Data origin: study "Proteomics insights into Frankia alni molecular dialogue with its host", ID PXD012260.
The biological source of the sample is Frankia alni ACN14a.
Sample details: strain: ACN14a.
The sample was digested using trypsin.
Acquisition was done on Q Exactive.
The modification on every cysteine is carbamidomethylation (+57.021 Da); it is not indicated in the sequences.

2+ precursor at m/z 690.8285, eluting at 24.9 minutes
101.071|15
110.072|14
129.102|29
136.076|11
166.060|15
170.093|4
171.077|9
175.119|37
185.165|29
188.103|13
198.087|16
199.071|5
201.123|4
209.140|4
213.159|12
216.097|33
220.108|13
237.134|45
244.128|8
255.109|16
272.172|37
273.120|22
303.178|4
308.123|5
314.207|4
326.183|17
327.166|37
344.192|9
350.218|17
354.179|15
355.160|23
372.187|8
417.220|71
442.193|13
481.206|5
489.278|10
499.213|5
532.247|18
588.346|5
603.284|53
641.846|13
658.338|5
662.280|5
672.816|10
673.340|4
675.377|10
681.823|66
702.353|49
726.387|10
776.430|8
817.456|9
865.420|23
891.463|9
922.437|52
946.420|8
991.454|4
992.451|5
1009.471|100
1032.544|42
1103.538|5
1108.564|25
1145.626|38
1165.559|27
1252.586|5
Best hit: QSGVSGYVADGANR
Assignment confidence: 0.99
Next best: none
PTMs: none
Elemental formula: C56H89N19O22
Precursor error: -0.4 ppm
Matched intensity: 60%
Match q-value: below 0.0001
Protein match: Oxidoreductase (FRAAL2257, Q0RNI2)
Position in protein: 193-206
Precursor neutral mass: 1379.642 Da
Order taken from the database: G11-N13
Fragment annotation: 101.071 is a1, 136.076 is immonium Y, 175.119 is y1, 188.103 is a2, 198.087 is b2-H2O, 199.071 is b2-NH3, 216.097 is b2, 244.128 is internal-SGV, 255.109 is b3-H2O, 273.120 is b3, 308.123 is internal-SGY, 344.192 is a4, 354.179 is b4-H2O, 355.160 is b4-NH3, 372.187 is b4, 417.220 is y4, 442.193 is b5-NH3, 499.213 is b6-NH3, 532.247 is y5, 603.284 is y6, 662.280 is b7-NH3, 681.823 is precursor-H2O(2+), 702.353 is y7, 865.420 is y8, 922.437 is y9, 946.420 is b10-H2O, 991.454 is y10-H2O, 992.451 is y10-NH3, 1009.471 is y10, 1165.559 is y12, 1252.586 is y13
Likely also present: IVEM(ox)DTSVSVQR, 2+, precursor 690.34. Ions: 213.159 is b2, 303.178 is y2, 489.278 is y4, 588.346 is y5, 675.377 is y6, 776.430 is y7